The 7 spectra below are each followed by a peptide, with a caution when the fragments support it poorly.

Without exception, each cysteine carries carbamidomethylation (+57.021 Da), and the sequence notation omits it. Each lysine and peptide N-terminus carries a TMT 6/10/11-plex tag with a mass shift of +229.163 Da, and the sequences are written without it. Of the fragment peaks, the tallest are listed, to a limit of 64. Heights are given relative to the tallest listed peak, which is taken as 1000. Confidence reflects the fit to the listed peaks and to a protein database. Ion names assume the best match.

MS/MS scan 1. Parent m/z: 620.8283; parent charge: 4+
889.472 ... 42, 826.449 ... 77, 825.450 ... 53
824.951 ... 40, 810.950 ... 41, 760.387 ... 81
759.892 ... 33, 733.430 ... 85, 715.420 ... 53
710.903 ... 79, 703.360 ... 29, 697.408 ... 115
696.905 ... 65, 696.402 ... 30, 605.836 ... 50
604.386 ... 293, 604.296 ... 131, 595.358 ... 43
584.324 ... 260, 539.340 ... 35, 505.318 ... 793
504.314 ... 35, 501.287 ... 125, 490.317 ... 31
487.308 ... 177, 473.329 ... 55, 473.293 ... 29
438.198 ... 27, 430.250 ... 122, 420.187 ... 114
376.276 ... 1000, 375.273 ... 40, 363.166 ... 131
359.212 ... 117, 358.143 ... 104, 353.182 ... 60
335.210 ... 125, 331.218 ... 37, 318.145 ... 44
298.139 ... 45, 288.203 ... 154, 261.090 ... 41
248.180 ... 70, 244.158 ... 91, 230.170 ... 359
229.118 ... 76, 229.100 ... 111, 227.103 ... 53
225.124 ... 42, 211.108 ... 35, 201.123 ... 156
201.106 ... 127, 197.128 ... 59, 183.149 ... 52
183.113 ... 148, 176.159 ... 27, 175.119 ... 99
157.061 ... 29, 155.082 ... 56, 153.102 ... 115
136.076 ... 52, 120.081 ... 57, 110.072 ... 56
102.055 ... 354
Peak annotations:
376.276 → y1 +K
505.318 → y2 +E
604.386 → y3 +V
733.430 → y4 +E
359.212 → b1 +E
430.250 → b2 +A
501.287 → b3 +A
759.892 → b11^2
487.308 → y2-H2O
244.158 → y2-H2O^2
715.420 → y4-H2O
584.324 → b4-H3PO4
697.408 → b5-H3PO4
826.449 → b6-H3PO4
605.836 → b9-H3PO4^2
710.903 → b11-H3PO4^2
824.951 → b13-H3PO4^2
889.472 → b14-H3PO4^2
331.218 → a1
473.293 → a3
201.106 → int. PM-CO
201.123 → int. EV-CO
211.108 → int. EV-H2O
229.100 → int. PM
229.118 → int. EV
261.090 → int. ME
358.143 → int. PME
102.055 → Imm-E
230.170 → cleaved tag
760.387 → b11^2 isotope
825.450 → b13-H3PO4^2 isotope
Possible identities:
1. EAAT[Phospho]LEVERPLPMEVEK as its M+1 isotope [99%]
Elemental formula: C100[13C]8H182N23[15N]2O36PS
Monoisotopic mass: 2478.2847 Da

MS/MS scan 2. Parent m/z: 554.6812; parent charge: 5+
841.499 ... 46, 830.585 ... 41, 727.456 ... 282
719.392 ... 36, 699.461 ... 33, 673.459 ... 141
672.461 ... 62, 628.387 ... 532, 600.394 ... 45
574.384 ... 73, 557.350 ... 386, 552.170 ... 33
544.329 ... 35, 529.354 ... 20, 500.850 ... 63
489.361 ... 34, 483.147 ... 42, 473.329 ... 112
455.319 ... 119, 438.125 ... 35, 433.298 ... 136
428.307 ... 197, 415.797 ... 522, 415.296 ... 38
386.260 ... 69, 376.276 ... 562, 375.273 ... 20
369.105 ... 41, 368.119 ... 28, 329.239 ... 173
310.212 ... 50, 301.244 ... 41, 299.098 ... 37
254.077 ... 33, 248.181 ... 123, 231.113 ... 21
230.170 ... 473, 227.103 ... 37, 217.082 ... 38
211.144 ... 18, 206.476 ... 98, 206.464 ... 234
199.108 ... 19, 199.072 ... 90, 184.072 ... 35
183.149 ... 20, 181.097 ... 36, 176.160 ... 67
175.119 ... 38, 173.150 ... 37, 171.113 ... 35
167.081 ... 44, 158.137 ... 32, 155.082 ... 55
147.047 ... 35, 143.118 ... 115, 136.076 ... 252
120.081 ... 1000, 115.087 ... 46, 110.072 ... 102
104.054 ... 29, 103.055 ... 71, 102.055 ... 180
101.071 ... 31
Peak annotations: nothing assigned
Possible identities: no peptide assigned

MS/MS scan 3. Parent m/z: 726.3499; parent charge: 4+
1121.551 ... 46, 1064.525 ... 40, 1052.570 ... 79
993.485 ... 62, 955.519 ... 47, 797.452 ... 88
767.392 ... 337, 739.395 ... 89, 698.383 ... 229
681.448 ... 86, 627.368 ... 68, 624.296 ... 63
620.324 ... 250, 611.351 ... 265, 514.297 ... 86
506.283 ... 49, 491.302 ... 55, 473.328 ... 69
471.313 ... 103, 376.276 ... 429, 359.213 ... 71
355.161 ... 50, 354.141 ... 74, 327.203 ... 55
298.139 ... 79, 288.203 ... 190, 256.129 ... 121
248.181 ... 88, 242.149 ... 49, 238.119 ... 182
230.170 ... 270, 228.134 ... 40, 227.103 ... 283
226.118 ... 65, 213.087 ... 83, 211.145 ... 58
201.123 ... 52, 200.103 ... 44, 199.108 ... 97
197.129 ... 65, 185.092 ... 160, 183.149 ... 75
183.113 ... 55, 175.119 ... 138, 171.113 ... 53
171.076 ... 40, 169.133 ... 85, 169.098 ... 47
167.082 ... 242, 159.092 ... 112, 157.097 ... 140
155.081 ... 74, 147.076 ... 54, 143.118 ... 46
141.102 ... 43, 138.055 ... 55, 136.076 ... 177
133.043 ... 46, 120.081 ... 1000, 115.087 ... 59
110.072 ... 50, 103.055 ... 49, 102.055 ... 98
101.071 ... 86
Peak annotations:
175.119 → y1 +R
288.203 → y2 +L
514.297 → y4 +PE
611.351 → y5 +P
698.383 → y6 +S
797.452 → y7 +V
955.519 → y9 +SA
1052.570 → y10 +P
359.213 → b1 +E
506.283 → b2 +F
620.324 → b3 +N
767.392 → b4 +F
993.485 → b6 +PE
1064.525 → b7 +A
1121.551 → b8 +G
739.395 → a4
238.119 → int. PSA-H2O
242.149 → int. GAL
256.129 → int. PSA
298.139 → int. PEA
355.161 → int. PEAG
102.055 → Imm-E
120.081 → Imm-F
230.170 → cleaved tag
Possible identities:
1. EFNFPEAGSS[Phospho]SGALFPSAVSPPELR [35%]
2. EFNFPEAGSSS[Phospho]GALFPSAVSPPELR [30%]
3. EFNFPEAGS[Phospho]SSGALFPSAVSPPELR [30%]
Same sequence; the site is what is uncertain.

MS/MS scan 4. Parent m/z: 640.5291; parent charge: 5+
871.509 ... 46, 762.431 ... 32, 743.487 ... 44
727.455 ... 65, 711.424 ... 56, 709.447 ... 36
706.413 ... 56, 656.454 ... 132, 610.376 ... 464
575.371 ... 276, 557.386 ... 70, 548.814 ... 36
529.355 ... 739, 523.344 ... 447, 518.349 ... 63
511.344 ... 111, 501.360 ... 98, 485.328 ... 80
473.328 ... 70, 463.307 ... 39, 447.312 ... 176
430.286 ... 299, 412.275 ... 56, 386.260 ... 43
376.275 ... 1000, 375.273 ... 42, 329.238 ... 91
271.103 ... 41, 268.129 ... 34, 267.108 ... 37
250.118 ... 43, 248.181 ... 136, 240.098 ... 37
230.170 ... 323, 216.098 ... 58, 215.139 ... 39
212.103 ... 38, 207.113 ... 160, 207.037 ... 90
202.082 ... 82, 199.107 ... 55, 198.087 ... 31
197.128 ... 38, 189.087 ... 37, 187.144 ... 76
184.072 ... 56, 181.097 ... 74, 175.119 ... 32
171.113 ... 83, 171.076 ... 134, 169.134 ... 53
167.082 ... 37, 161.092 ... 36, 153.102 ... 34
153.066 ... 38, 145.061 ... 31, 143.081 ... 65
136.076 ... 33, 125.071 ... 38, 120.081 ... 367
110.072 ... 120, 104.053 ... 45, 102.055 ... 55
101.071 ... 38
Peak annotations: nothing assigned
Possible identities: no confident match

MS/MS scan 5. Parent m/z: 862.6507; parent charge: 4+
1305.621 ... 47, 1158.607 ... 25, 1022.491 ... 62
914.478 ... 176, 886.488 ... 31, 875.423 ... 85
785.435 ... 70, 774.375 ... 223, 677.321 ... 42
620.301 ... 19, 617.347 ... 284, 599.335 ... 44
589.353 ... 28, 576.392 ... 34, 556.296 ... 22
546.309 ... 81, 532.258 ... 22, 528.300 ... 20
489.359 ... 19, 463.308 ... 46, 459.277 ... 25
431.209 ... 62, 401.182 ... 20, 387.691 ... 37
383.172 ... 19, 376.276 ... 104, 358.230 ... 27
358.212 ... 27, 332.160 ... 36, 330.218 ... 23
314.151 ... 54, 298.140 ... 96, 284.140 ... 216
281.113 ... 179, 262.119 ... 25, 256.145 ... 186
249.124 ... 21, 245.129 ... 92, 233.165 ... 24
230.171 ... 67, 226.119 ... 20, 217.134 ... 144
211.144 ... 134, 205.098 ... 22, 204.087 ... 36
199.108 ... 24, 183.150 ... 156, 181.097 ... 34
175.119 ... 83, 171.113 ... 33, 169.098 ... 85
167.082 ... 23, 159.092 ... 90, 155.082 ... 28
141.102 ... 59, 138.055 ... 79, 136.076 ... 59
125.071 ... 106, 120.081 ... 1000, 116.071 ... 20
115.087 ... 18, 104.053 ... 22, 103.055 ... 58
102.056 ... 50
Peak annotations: nothing assigned
Possible identities: unidentified

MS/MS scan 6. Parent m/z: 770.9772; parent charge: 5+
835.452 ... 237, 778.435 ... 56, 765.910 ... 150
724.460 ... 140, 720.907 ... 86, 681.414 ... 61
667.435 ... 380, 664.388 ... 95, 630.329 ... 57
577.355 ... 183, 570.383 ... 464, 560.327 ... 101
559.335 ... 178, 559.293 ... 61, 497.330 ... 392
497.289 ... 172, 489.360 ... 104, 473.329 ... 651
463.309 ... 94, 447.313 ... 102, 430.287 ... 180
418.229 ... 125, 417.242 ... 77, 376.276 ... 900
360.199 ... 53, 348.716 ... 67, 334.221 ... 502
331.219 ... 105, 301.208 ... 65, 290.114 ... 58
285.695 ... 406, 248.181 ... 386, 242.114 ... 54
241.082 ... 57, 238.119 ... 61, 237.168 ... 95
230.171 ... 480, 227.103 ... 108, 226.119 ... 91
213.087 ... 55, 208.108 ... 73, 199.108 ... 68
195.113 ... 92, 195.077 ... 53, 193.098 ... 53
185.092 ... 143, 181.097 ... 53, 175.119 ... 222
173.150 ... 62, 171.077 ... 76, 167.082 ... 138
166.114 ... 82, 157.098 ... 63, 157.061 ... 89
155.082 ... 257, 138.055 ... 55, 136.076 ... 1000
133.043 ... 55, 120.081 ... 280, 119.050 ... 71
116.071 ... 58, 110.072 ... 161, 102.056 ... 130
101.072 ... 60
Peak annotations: nothing assigned
Possible identities: none found

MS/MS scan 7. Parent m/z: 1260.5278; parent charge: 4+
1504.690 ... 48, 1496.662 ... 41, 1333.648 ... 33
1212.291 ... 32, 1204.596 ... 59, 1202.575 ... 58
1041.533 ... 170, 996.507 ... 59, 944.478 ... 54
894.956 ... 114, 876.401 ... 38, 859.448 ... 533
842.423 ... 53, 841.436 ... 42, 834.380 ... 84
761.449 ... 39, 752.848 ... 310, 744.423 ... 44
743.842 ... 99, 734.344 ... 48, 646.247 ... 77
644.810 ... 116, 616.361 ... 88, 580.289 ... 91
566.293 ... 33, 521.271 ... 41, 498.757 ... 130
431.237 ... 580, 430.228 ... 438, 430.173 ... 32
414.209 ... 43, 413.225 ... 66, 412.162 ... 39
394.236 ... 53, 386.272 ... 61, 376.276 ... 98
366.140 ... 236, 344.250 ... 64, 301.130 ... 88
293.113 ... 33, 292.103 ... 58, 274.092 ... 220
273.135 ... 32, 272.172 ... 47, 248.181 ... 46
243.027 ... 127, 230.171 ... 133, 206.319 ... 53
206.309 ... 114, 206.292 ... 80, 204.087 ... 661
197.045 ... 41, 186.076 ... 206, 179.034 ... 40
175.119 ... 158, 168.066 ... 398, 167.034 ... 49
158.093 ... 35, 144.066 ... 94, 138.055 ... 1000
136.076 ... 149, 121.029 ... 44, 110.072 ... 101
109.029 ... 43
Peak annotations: nothing assigned
Possible identities: no confident match

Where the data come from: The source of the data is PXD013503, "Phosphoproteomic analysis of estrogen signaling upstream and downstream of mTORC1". The origin of the sample is Homo sapiens. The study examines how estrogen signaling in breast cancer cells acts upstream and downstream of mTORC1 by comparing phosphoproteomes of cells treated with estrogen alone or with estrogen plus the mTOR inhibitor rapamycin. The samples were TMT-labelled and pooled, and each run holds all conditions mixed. Acquisition instrument: Q Exactive.